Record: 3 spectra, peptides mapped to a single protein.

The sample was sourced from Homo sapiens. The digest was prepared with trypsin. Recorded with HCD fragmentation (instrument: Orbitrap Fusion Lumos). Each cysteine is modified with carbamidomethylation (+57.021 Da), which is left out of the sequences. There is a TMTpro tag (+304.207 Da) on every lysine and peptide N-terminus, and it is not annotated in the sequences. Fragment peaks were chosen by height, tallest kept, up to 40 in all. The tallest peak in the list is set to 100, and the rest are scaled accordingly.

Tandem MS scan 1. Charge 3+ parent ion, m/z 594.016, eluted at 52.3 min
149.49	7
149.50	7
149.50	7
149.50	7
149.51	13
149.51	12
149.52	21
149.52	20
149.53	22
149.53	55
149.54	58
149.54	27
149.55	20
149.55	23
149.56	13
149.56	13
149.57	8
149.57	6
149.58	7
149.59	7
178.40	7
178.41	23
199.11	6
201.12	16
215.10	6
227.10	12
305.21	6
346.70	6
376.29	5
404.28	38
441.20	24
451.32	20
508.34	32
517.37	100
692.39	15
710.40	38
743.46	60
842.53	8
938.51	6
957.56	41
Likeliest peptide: VLPEVDLDSGK (very high)
Labelled peaks:
* 199.11 = int(PE-28)
* 215.10 = int(VD)
* 227.10 = int(PE)
* 305.21 = cleaved tag
* 346.70 = y4-18(2+)
* 376.29 = a1
* 404.28 = b1
* 441.20 = int(PEVD)
* 451.32 = y1
* 508.34 = y2
* 517.37 = b2
* 692.39 = y4-18
* 710.40 = y4
* 743.46 = b4
* 842.53 = b5
* 938.51 = y6
* 957.56 = b6

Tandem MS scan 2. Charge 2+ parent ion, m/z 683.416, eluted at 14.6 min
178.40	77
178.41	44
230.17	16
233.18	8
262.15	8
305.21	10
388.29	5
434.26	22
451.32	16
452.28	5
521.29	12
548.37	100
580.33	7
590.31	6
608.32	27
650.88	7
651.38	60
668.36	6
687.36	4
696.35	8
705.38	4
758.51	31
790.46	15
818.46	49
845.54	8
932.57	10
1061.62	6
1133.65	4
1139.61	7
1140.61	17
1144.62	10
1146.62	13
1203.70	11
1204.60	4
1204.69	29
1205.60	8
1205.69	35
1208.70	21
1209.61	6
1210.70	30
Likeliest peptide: ESSPLPK (very high)
Labelled peaks:
* 305.21 = cleaved tag
* 434.26 = b1
* 451.32 = y1
* 521.29 = b2
* 548.37 = y2
* 580.33 = a3
* 590.31 = b3-18
* 608.32 = b3
* 687.36 = b4-18
* 705.38 = b4
* 758.51 = y4
* 790.46 = a5
* 818.46 = b5
* 845.54 = y5
* 932.57 = y6

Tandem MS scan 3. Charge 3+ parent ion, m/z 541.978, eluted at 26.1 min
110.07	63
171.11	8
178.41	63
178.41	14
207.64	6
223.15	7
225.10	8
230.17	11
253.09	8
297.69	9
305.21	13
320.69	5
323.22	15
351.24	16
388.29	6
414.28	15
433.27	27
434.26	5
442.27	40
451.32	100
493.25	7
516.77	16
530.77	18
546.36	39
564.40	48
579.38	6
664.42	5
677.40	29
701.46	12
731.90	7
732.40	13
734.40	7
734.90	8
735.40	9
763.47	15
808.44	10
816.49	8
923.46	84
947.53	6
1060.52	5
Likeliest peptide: QLMMDHIK (very high)
Labelled peaks:
* 110.07 = imm(H)
* 225.10 = int(DH-28)
* 253.09 = int(DH)
* 305.21 = cleaved tag
* 351.24 = y3(2+)
* 433.27 = b1
* 451.32 = y1
* 530.77 = b6(2+)
* 546.36 = b2
* 564.40 = y2
* 677.40 = b3
* 701.46 = y3
* 808.44 = b4
* 816.49 = y4
* 923.46 = b5
* 947.53 = y5
* 1060.52 = b6

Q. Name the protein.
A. Zinc finger protein 532 (ZNF532, Q9HCE3).

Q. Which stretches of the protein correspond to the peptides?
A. ESSPLPK (296-302), VLPEVDLDSGK (380-390), QLMMDHIK (949-956).

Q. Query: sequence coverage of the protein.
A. In residues: 26 of 1301, or 2%.